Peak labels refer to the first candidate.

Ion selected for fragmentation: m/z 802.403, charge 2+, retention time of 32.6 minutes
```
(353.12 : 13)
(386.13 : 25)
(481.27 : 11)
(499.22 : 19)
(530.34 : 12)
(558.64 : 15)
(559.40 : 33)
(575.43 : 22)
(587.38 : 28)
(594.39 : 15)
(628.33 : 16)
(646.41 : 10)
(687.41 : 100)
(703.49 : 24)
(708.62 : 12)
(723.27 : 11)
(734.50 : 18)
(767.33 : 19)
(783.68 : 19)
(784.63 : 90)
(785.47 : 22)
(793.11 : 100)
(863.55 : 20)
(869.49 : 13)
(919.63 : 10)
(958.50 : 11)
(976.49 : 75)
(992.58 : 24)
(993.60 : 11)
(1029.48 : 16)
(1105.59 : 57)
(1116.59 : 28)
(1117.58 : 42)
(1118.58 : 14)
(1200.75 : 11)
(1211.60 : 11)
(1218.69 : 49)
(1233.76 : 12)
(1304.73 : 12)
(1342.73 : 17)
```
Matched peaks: 386.13 is b3; 481.27 is b4-H2O; 499.22 is b4; 575.43 is y5; 628.33 is b5; 646.41 is y6; 703.49 is y7; 793.11 is precursor-H2O^2+; 919.63 is y9; 958.50 is b9; 976.49 is y10; 1029.48 is b10; 1105.59 is y11; 1116.59 is b11; 1200.75 is y12-H2O; 1211.60 is b12-H2O; 1218.69 is y12; 1342.73 is b13
Potential peptides:
1. [Carbamidomethyl]-DNVLEGDTGASLLSR [low]
2. D[Carbamidomethyl]NVLEGDTGASLLSR [very low]
Same sequence; the site is what is uncertain.
Precursor neutral mass: 1602.791 Da

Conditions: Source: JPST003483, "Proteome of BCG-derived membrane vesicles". Organism: Mycobacterium tuberculosis variant bovis BCG. Sample conditions: strain: BCG; material: membrane vesicles; extract: SDS-PAGE in-gel tryptic digest. enzyme=trypsin. Data were collected on LTQ Orbitrap Velos Pro. MS2 resolution: low (0.5 m/z tolerance).